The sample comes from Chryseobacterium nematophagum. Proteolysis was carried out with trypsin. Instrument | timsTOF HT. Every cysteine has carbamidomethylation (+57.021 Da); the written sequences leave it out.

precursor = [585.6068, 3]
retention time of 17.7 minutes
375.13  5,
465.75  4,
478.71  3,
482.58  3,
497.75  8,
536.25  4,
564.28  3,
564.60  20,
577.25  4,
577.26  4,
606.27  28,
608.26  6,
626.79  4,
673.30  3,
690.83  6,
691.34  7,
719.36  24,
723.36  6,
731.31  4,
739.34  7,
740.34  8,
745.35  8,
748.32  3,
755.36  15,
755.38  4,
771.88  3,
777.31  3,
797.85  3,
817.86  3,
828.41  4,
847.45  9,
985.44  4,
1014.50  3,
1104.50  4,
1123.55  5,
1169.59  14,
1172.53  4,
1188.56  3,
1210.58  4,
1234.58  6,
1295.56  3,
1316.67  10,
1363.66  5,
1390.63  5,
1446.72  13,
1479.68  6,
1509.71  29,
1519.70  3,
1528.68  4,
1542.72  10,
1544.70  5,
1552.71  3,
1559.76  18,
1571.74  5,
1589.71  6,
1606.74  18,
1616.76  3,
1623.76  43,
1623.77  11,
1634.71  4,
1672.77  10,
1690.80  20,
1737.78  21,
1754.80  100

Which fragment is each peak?
606.27  y(5)
719.36  y(6)
847.45  y(7)
497.75  y(8)++
1123.55  y(9)
626.79  y(10)++
690.83  y(11)++
1509.71  y(12)
755.36  y(12)++
1623.76  y(13)
375.13  b(3)
740.34  b(12)++
465.75  y(8)-CH4SO++
1234.58  y(10)-H2O
1316.67  y(11)-CH4SO
1363.66  y(11)-NH3
723.36  y(12)-CH4SO++
1559.76  y(13)-CH4SO
1606.74  y(13)-NH3
731.31  b(12)-H2O++
1544.70  b(13)-CH4SO
1754.80  prec

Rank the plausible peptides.
MNEKEEM(+15.99)KLENSEK
Confidence: 0.99
Not ruled out: n/a

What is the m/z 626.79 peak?
m/z 626.79 is y(10)++: the last 10 residues (EEMKLENSEK), charge 2+.